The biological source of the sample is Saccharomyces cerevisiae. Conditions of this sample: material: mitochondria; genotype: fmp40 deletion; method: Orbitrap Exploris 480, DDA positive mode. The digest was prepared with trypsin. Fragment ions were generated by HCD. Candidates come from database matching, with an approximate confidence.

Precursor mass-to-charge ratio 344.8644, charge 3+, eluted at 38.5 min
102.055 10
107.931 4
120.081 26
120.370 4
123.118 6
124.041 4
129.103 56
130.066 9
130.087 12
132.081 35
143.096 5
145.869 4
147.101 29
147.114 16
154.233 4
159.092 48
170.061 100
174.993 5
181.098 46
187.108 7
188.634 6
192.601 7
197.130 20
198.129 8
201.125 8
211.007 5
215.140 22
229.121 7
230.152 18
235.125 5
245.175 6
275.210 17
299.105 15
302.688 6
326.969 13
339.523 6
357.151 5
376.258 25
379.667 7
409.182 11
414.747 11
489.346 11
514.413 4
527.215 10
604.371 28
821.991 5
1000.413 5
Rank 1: WEIDLTKK (firm, 99%)
Molecular formula: C48H77N11O14
Theoretical neutral mass: 1031.5651 Da
Share of listed intensity explained: 35%
Bond coverage: 5 of 7
Order not shown by the fragments: W1-I3
Fragment annotation: y1-H2O+ = 129.10; imm. W = 159.09; y5+ = 604.37; y3+ = 376.26; y2+ = 275.21; y1+ = 147.11; y1-NH3+ = 130.09; y4+ = 489.35; y7-H2O++ = 414.75; imm. E = 102.06; y3++ = 188.63; y4++ = 245.18; y5++ = 302.69